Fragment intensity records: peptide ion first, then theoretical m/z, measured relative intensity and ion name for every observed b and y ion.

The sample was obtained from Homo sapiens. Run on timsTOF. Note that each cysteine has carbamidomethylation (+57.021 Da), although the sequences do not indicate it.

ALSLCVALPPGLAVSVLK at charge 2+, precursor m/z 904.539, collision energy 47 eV
446.297 | 77 <y(4)>
545.366 | 96 <y(5)>
616.403 | 82 <y(6)>
715.381 | 100 <b(7)>
786.508 | 39 <y(8)>
828.465 | 45 <b(8)>
883.561 | 42 <y(9)>
925.518 | 47 <b(9)>
980.614 | 98 <y(10)>
1093.698 | 53 <y(11)>
1164.735 | 47 <y(12)>

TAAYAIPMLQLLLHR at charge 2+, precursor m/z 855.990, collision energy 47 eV
244.129 | 31 <b(3)>
312.178 | 13 <y(2)>
407.193 | 23 <b(4)>
425.262 | 15 <y(3)>
478.230 | 82 <b(5)>
538.346 | 17 <y(4)>
591.314 | 15 <b(6)>
651.430 | 23 <y(5)>
779.489 | 17 <y(6)>
892.573 | 6 <y(7)>
1023.613 | 14 <y(8)>
1120.666 | 100 <y(9)>
1233.750 | 8 <y(10)>
1304.787 | 2 <y(11)>

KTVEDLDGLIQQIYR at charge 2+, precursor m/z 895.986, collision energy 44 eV
451.266 | 48 <y(3)>
458.261 | 71 <b(4)>
573.288 | 49 <b(5)>
686.372 | 27 <b(6)>
707.383 | 48 <y(5)>
801.399 | 37 <b(7)>
820.468 | 56 <y(6)>
933.552 | 42 <y(7)>
990.573 | 72 <y(8)>
1105.600 | 43 <y(9)>
1218.684 | 100 <y(10)>
1333.711 | 42 <y(11)>
1561.822 | 46 <y(13)>
1662.870 | 44 <y(14)>

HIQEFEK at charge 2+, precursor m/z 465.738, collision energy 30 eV
379.209 | 100 <b(3)>
508.251 | 30 <b(4)>
655.320 | 62 <b(5)>
680.325 | 45 <y(5)>
784.362 | 79 <b(6)>
793.409 | 43 <y(6)>

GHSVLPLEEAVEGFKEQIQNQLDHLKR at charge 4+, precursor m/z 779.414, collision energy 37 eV
282.120 | 89 <b(3)>
303.214 | 64 <y(2)>
381.188 | 100 <b(4)>
494.272 | 66 <b(5)>
668.384 | 47 <y(5)>
704.409 | 79 <b(7)>
733.370 | 92 <b(14)²⁺>
1033.531 | 45 <b(10)>
1167.590 | 79 <b(21)²⁺>

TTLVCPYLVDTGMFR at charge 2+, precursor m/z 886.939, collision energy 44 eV
316.187 | 61 <b(3)>
415.255 | 100 <b(4)>
453.228 | 42 <y(3)>
575.286 | 67 <b(5)>
611.297 | 50 <y(5)>
672.339 | 48 <b(6)>
726.324 | 79 <y(6)>
825.392 | 41 <y(7)>
938.476 | 10 <y(8)>
1101.540 | 78 <y(9)>
1198.593 | 37 <y(10)>
1358.623 | 18 <y(11)>
1457.692 | 31 <y(12)>

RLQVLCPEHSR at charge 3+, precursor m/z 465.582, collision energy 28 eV
262.151 | 33 <y(2)>
393.172 | 45 <y(6)²⁺>
398.251 | 33 <b(3)>
399.210 | 28 <y(3)>
497.319 | 36 <b(4)>
499.248 | 26 <y(8)²⁺>
528.253 | 20 <y(4)>
610.404 | 66 <b(5)>
625.305 | 100 <y(5)>
770.434 | 19 <b(6)>
785.336 | 49 <y(6)>
898.420 | 18 <y(7)>
996.530 | 38 <b(8)>

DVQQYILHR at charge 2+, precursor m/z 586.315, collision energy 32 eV
343.161 | 35 <b(3)>
425.262 | 47 <y(3)>
471.220 | 22 <b(4)>
538.346 | 27 <y(4)>
634.283 | 26 <b(5)>
701.409 | 100 <y(5)>
747.367 | 23 <b(6)>
829.468 | 47 <y(6)>
957.526 | 26 <y(7)>

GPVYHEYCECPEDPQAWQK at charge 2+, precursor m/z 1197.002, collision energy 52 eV
461.251 | 73 <y(3)>
532.288 | 75 <y(4)>
554.272 | 86 <b(5)>
660.346 | 84 <y(5)>
757.399 | 99 <y(6)>
872.426 | 100 <y(7)>
1098.521 | 50 <y(9)>
1135.451 | 52 <b(9)>
1258.552 | 52 <y(10)>
1387.595 | 12 <y(11)>

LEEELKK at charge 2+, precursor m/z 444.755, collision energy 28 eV
243.134 | 7 <b(2)>
275.208 | 9 <y(2)>
372.177 | 22 <b(3)>
388.292 | 33 <y(3)>
501.219 | 15 <b(4)>
517.334 | 16 <y(4)>
614.303 | 25 <b(5)>
646.377 | 68 <y(5)>
775.420 | 100 <y(6)>